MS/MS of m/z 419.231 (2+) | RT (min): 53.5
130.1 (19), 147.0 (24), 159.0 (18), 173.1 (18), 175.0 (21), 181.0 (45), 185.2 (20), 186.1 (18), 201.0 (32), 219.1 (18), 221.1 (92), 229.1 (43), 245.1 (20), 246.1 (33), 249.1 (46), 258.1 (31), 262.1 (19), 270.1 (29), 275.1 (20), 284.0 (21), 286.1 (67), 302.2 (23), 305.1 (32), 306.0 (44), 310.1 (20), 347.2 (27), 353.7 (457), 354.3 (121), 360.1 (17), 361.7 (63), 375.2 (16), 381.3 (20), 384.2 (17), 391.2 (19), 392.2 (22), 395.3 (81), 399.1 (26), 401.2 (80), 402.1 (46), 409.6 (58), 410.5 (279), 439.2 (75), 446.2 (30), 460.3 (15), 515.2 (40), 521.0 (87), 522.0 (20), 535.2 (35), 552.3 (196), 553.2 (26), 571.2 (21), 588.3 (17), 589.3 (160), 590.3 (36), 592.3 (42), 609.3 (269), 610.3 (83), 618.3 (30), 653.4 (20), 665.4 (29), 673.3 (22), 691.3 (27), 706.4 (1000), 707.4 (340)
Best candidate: MPYVTVK
ID confidence: high, 99%
Mods: none
Molecular formula: C39H64N8O10S
Backbone bonds with an ion: 6 of 6
Species: Thermaerobacillus caldiproteolyticus
Precursor neutral mass: 836.447 Da
Annotated peaks:
y1 147.0
a2 201.0
y2 246.1
y3 347.2
y6^2+ 353.7
b3 392.2
prec-18^2+ 410.5
y4 446.2
y5 609.3
y5 M+1 610.3
b6-18 673.3
b6 691.3
y6 706.4
y6 M+1 707.4

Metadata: This one is from Thermaerobacillus caldiproteolyticus. Secreted proteases of a thermophilic deep-sea hydrothermal vent bacterium were surveyed to understand its role in organic nitrogen degradation. The strain was grown in casein medium and the culture supernatant proteome was analysed in a single run. The peptides result from digestion with trypsin. For these measurements the instrument was LTQ Orbitrap Elite and fragmentation was done by CID. Fragments were measured at unit resolution, so match them within 0.5 m/z.